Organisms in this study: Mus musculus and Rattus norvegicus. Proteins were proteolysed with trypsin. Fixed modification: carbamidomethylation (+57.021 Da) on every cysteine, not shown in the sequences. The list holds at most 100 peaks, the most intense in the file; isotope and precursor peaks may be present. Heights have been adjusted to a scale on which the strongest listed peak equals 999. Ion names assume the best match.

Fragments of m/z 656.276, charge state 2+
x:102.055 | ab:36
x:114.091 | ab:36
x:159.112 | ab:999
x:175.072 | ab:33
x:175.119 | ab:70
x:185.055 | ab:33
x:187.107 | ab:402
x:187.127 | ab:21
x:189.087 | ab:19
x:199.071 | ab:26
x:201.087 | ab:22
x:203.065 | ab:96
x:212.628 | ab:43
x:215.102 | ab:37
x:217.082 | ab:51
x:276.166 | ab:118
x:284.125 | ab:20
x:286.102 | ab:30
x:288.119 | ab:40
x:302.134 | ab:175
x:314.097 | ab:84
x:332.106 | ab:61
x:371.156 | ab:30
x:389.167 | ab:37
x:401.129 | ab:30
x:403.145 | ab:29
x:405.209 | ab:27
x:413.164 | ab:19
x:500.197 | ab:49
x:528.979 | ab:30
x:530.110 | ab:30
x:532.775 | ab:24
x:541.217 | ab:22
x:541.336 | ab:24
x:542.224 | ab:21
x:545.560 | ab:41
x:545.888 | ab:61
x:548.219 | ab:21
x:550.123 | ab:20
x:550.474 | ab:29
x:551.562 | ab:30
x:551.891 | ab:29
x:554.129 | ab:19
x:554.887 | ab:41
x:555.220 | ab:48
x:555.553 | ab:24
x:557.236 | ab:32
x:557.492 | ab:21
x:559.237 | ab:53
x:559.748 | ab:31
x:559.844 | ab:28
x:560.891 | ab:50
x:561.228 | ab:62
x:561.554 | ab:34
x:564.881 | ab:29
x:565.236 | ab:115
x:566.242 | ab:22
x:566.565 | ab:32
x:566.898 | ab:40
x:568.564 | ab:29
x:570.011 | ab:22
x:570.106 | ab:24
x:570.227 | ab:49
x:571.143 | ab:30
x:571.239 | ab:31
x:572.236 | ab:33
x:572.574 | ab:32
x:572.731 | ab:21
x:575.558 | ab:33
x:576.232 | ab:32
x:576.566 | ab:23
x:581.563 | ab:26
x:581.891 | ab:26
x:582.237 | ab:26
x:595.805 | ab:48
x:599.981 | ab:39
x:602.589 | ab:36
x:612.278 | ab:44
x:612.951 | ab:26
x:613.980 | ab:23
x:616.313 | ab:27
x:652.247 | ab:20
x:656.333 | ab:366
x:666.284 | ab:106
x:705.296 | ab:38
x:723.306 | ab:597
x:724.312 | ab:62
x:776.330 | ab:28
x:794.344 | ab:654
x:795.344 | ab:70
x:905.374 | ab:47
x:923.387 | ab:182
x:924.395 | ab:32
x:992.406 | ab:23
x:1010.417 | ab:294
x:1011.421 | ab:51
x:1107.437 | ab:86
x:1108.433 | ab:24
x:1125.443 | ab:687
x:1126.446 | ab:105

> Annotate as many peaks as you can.
175.12: y1, 276.17: y2, 405.21: y3, 565.24: y4, 666.28: y5, 723.31: y6, 794.34: y7, 923.39: y8, 1010.42: y9, 1125.44: y10, 187.11: b2, 302.13: b3, 389.17: b4, 705.30: y6-H2O, 776.33: y7-H2O, 905.37: y8-H2O, 992.41: y9-H2O, 1107.44: y10-H2O, 284.13: b3-H2O, 371.16: b4-H2O, 500.20: b5-H2O, 571.24: b6-H2O, 159.11: a2, 175.07: internal-DS-CO, 185.06: internal-DS-H2O, 189.09: internal-SE-CO, 199.07: internal-SE-H2O, 201.09: internal-EA, 203.07: internal-DS, 215.10: internal-VD, 217.08: internal-SE, 288.12: internal-SEA, 314.10: internal-DSE-H2O, 332.11: internal-DSE, 403.15: internal-DSEA, 102.06: immonium E, 566.24: y4 isotope, 724.31: y6 isotope, 795.34: y7 isotope, 924.40: y8 isotope, 1011.42: y9 isotope, 1108.43: y10-H2O isotope, 1126.45: y10 isotope

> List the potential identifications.
SVDSEAGTCETR
Certainty: secure
Runners-up: none in contention

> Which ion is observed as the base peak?
mz=159.112; ion=a2; description=the first 2 residues (SV), charge 1+, minus CO